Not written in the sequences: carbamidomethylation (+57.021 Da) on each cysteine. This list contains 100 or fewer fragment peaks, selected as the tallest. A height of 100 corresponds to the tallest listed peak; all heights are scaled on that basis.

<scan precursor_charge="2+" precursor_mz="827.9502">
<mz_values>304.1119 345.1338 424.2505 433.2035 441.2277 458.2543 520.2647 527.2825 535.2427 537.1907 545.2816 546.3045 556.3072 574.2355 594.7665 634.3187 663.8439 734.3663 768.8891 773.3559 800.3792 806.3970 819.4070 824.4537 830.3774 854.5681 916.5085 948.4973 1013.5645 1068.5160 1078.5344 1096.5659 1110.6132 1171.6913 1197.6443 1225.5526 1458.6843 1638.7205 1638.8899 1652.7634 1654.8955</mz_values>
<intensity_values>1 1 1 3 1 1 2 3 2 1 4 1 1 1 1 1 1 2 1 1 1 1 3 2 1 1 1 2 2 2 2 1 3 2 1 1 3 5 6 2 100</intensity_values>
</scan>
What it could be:
* KLESSPPLTDQLAQK [0.90]
PTMs: none | Chemical formula: C72H123N19O25 | Intensity explained: 63% | Backbone bonds with an ion: 4 of 14 | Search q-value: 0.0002 | Measured neutral mass: 1653.886 Da | Residues whose order the peaks leave open: K1-S4, L8-K15
Fragment matches: b5-H2O 527.28, y8 916.51, y9 1013.56, y10 1110.61, y11 1197.64, prec 1654.90

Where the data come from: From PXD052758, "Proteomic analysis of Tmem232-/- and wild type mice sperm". Organism: Mus musculus. Sperm lysed in 8 M urea with protease inhibitors, sonicated, BCA-quantified, trypsin-digested, TMT-labelled; UPLC coupled to timsTOF Pro; MaxQuant search against UniProt mouse. The sample: material: sperm from caudal epididymis; time: 8 weeks old; multiplexed genotypes: Tmem232 knockout and wild type. Digestion enzyme: trypsin. The instrument was timsTOF Pro. Where isotope peaks gave a fragment's charge, it was converted to its singly charged m/z.